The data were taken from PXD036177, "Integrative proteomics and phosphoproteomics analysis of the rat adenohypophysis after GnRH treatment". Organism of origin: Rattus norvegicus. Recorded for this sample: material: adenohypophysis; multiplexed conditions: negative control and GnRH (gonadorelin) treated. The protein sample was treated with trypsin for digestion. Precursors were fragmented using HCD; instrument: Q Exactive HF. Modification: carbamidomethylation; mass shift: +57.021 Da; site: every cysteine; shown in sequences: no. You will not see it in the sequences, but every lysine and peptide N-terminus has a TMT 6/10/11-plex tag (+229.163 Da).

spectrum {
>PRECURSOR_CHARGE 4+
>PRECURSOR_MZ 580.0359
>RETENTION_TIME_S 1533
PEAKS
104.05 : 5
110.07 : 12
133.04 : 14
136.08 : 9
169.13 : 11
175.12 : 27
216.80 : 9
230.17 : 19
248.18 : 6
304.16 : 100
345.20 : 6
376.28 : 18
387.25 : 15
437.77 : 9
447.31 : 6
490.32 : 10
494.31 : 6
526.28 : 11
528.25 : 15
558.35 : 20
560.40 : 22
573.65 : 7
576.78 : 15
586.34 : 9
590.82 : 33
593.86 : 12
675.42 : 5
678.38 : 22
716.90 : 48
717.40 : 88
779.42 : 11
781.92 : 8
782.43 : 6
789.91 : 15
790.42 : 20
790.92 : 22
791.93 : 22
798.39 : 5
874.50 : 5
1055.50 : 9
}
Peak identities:
y1	376.28
y2	490.32
y4	678.38
y6	874.50
b5	798.39
b7	1055.50
b7^2+	528.25
b8^2+	576.78
Imm-M	104.05
Imm-H	110.07
Imm-C(cam)	133.04
whole tag	230.17
Top candidate: HSQTDQEPMCPVGMNK (confidence 90%)
Error: +3.4 ppm; Matched intensity: 21%; Backbone bonds with an ion: 7 of 15; Taxon: Rattus norvegicus; Observed mass: 2316.114 Da; Residues whose order the peaks leave open: H1-D5, Q6-E7, M9-C10, P11-V12, G13-M14